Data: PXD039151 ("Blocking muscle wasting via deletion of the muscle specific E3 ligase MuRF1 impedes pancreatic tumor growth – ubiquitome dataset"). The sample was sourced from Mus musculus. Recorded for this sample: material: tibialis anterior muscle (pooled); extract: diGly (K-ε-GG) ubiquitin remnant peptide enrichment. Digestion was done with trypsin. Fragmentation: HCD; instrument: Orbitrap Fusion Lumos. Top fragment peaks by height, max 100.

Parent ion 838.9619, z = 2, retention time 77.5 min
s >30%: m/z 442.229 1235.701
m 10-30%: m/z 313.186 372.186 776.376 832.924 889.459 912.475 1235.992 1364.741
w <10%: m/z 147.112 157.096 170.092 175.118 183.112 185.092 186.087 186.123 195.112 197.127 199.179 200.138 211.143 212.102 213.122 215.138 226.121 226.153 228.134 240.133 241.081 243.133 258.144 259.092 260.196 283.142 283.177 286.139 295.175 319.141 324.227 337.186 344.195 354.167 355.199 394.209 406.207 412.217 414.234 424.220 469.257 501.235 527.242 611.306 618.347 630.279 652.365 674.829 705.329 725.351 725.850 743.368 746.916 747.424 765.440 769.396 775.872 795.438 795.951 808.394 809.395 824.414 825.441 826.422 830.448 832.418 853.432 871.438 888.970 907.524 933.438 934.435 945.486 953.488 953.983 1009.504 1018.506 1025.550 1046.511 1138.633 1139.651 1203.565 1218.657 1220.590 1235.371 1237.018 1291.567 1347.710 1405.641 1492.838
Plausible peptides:
1. SPKEPLISGWLFFR: high
Explained intensity: 55%
Bond coverage: 10 of 13
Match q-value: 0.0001
From protein: Sarcoplasmic/endoplasmic reticulum calcium ATPase 1 (Atp2a1, Q8R429)
Residues: 823-836
Organism: Mus musculus
Assigned peaks:
* 157.096 = a2
* 175.118 = y1
* 185.092 = b2
* 211.143 = internal-PL
* 226.153 = internal-PK
* 240.133 = internal-KE-18
* 258.144 = internal-KE
* 295.175 = b3-18
* 313.186 = b3
* 324.227 = internal-PLI
* 337.186 = internal-PKE-18
* 355.199 = internal-PKE
* 414.234 = a4
* 424.220 = b4-18
* 442.229 = b4
* 469.257 = y3
* 618.347 = y10^2+
* 652.365 = b6
* 746.916 = y12^2+
* 747.424 = y12^2+ isotope
* 765.440 = b7
* 795.438 = y13^2+
* 825.441 = y6
* 830.448 = parent-17^2+
* 912.475 = y7
* 1025.550 = y8
* 1138.633 = y9
* 1218.657 = y10-17
* 1235.701 = y10
* 1347.710 = y11-17
* 1364.741 = y11
* 1492.838 = y12